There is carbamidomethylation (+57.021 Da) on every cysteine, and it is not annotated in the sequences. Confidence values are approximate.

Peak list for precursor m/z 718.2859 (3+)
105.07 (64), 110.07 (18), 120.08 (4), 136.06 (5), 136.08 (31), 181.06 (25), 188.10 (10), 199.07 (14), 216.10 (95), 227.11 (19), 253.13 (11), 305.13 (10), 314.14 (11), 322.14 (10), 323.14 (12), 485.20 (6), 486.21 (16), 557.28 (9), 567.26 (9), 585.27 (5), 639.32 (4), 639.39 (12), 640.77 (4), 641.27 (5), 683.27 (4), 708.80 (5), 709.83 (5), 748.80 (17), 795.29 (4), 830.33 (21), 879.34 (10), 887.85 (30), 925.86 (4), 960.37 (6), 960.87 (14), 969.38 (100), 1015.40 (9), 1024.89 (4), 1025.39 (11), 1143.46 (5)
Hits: {"SQYDYTDHQNSSSYYSHA": "confident"}
Modifications: none
Formula: C92H121N25O36
Calculated mass: 2151.8406 Da
Intensity explained: 64%
Source protein: Transcription factor SOX-9 (SOX9, P48436)
Residues: 438-455
Explained peaks:
969.38 y16++
216.10 b2
136.08 Imm-Y
887.85 y15++
830.33 y14++
227.11 y2
110.07 Imm-H
748.80 y13++
960.87 y16-NH3++
199.07 b2-NH3
314.14 y3
879.34 y15-NH3++
188.10 a2
1015.40 y9
960.37 y16-H2O++
641.27 y11++ 13C
1143.46 y10
1024.89 y17-NH3++
640.77 y11++

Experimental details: The specimen is from Homo sapiens. Conditions of this sample: material: cells; strain: 143B.TK- and its rho0 derivative (mixed); method: SILAC labelling, Q Exactive; silac mix: rho0 cells versus parental 143B.TK- cells; fraction: pH 6. Note that fragmentation was by HCD.